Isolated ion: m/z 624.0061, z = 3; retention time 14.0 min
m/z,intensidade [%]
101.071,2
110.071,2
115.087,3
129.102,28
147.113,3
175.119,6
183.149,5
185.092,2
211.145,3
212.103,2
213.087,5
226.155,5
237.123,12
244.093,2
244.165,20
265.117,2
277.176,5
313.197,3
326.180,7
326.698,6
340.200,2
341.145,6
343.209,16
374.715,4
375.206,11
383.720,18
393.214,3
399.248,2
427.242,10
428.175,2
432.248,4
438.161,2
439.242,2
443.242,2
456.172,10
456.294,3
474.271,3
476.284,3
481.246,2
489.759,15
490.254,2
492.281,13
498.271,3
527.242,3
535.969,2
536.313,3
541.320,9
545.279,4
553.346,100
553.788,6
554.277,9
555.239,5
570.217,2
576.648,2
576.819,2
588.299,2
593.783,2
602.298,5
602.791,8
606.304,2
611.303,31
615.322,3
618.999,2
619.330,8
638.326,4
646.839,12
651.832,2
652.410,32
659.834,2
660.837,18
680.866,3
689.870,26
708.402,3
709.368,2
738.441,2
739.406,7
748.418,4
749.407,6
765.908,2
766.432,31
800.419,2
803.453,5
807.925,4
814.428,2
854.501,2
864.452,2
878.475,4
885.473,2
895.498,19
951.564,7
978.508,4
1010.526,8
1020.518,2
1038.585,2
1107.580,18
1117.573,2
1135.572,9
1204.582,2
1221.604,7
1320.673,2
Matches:
  TYKVPENSPGGKGTPIPK (high, 99%)
Mods: none
Chemical formula: C84H136N22O26
Calculated mass: 1868.9996 Da
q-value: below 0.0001
Neutral mass: 1868.996 Da
Annotated peaks: 129.102 (y1-H2O) | 689.870 (y14²⁺) | 244.165 (y2) | 492.281 (b4) | 237.123 (a2) | 375.206 (b3-H2O) | 951.564 (y10) | 739.406 (y15²⁺) | 226.155 (y2-H2O) | 803.453 (y16²⁺) | 476.284 (y10²⁺) | 393.214 (b3) | 147.113 (y1) | 680.866 (y14-H2O²⁺) | 474.271 (b4-H2O) | 265.117 (b2) | 576.819 (y12²⁺) | 1038.585 (y11) | 854.501 (y9) | 399.248 (y8²⁺) | 535.969 (y16³⁺)

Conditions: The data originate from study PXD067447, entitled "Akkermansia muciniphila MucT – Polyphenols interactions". The sample material stems from Akkermansia muciniphila ATCC BAA-835. Sample details: strain: MucT (ATCC BAA-835); material: cells; medium: basal medium; treatment: vehicle control; time: 21 h. The protease here was trypsin. Instrument: Orbitrap Exploris 480, HCD.